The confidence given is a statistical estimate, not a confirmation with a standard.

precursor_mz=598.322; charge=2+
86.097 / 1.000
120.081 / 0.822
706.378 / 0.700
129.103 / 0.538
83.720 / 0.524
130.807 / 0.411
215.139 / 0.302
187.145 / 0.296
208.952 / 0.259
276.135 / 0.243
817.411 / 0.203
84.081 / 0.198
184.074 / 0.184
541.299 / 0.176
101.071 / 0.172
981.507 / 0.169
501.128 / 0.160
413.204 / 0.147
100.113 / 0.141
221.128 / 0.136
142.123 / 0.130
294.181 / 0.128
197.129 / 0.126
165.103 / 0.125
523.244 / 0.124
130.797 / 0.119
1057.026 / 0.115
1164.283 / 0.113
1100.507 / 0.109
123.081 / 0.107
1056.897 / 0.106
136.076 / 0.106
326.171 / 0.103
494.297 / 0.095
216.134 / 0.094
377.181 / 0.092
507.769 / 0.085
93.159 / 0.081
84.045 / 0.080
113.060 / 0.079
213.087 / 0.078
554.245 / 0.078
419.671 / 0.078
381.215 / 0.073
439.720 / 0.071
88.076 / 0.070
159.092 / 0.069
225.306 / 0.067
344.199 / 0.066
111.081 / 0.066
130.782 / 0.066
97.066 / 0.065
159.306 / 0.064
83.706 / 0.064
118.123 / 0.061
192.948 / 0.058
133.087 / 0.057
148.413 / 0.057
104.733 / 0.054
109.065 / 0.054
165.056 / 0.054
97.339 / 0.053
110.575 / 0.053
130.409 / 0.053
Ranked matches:
1) ITFQPDLSKF (confidence 0.99)
Modifications: none
Calculated monoisotopic mass: 1194.6285 Da
Matched intensity: 47%
Bonds covered: 5 of 9
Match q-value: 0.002
Residues whose order the peaks leave open: I1-T2, F3-Q4, P5-D6, K9-F10
Fragment matches: 86.097 immonium L/I, 120.081 immonium F, 706.378 y6, 215.139 b2, 187.145 a2, 817.411 y7-NH3, 84.081 immonium K-NH3, 541.299 internal-PDLSK, 101.071 immonium Q, 981.507 y8, 413.204 internal-PDLS, 294.181 y2, 197.129 b2-H2O, 326.171 internal-PDL, 494.297 y4, 377.181 internal-TFQ, 84.045 immonium Q-NH3, 381.215 y3, 344.199 b3-H2O

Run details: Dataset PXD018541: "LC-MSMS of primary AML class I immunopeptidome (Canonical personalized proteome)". The sample material stems from Homo sapiens. The sample: material: leukemic blasts; clinical group: acute myeloid leukemia; extract: MHC class I peptides. Digestion: none; peptides measured without protease treatment. Measured on Q Exactive HF.